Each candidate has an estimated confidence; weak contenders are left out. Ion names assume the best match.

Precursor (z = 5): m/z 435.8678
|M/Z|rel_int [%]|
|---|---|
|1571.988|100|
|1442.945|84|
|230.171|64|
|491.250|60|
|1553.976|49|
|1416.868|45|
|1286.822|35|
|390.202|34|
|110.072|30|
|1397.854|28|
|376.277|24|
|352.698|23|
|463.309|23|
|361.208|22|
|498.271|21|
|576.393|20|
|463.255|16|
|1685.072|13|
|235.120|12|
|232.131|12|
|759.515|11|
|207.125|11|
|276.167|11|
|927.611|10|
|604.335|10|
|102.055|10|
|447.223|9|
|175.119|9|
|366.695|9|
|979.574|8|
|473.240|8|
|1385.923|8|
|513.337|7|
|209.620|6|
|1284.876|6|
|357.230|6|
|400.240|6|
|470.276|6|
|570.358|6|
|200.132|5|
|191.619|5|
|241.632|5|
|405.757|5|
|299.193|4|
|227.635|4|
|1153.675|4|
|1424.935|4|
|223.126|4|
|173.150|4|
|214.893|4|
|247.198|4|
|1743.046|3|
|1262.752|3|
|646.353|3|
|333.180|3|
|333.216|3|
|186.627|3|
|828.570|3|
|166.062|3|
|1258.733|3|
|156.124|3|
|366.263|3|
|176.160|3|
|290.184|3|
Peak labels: 376.277 y1, 513.337 y2, 570.358 y3, 927.611 y4, 1284.876 y5, 1385.923 y6, 1442.945 y7, 1571.988 y8, 1685.072 y9, 390.202 b1, 491.250 b2, 604.335 b3, 1424.935 y7-H2O, 1553.976 y8-H2O, 473.240 b2-H2O, 463.255 a2, 102.055 E immonium, 110.072 H immonium, 230.171 whole tag
Proposed peptide: [TMT6plex]-C[Carbamidomethyl]TLEGTK[TMT6plex]K[TMT6plex]GHK[TMT6plex] 99%
PTMs: a TMT 6/10/11-plex tag on the N-terminus, carbamidomethylation on C1, a TMT 6/10/11-plex tag on K7, a TMT 6/10/11-plex tag on K8 and a TMT 6/10/11-plex tag on K11 | Theoretical neutral mass: 2174.3017 Da | Species: Homo sapiens | Neutral mass: 2174.303 Da | Residues the ladder does not order: none

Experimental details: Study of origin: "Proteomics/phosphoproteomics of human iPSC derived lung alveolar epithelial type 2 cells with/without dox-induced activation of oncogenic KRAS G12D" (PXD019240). The sample analysed here came from Homo sapiens. The peptides come from proteins digested with trypsin. The measurements were made on Q Exactive HF-X. Charge deconvolution was applied to those fragments whose charge was readable.